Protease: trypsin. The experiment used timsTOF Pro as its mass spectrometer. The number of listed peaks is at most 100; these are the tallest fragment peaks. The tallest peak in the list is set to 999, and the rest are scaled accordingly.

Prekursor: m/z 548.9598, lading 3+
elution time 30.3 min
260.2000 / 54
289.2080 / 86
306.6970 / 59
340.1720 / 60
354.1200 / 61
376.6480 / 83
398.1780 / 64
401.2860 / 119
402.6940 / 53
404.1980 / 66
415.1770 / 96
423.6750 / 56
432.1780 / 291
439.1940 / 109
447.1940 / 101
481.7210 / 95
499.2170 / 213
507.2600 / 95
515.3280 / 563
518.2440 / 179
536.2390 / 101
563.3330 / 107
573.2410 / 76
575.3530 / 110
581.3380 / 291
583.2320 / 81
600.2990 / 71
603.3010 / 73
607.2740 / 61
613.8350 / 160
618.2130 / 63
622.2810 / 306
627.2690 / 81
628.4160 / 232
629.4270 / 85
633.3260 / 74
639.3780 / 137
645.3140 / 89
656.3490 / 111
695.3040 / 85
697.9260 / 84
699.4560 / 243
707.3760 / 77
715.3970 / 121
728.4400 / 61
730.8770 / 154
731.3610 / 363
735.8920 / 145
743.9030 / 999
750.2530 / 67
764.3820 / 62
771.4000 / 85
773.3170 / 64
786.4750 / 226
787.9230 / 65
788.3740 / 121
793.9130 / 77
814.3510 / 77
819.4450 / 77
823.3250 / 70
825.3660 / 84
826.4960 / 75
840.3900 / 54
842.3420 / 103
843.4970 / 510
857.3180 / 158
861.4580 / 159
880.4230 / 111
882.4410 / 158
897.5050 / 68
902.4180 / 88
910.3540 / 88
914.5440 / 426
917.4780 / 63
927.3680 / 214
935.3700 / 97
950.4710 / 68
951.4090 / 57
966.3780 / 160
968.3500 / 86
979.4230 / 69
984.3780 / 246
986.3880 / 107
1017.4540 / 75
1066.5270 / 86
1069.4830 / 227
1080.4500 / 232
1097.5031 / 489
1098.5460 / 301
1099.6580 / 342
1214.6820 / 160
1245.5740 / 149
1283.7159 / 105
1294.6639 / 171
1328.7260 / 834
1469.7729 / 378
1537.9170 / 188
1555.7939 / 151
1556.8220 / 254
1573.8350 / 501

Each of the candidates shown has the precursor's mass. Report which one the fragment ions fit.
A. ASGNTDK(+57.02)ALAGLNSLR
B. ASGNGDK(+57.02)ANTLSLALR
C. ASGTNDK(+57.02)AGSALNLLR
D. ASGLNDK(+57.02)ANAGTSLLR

ASGTNDK(+57.02)AGSALNLLR, option C. Matched fragment ions of the b and y series: 8 for A, 4 for B, 15 for C and 5 for D.

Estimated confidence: fairly confident
Interpreted peaks: {"401.2860": "y3+", "515.3280": "y4+", "628.4160": "y5+", "656.3490": "y12-NH3++", "699.4560": "y6+", "715.3970": "y13++", "735.8920": "b15++", "743.9030": "y14++", "786.4750": "y7+", "843.4970": "y8+", "897.5050": "y9-NH3+", "914.5440": "y9+", "1017.4540": "b11+", "1099.6580": "y10+", "1214.6820": "y11+", "1328.7260": "y12+", "1469.7729": "y14-NH3+", "1555.7939": "y15-H2O+", "1556.8220": "y15-NH3+", "1573.8350": "y15+"}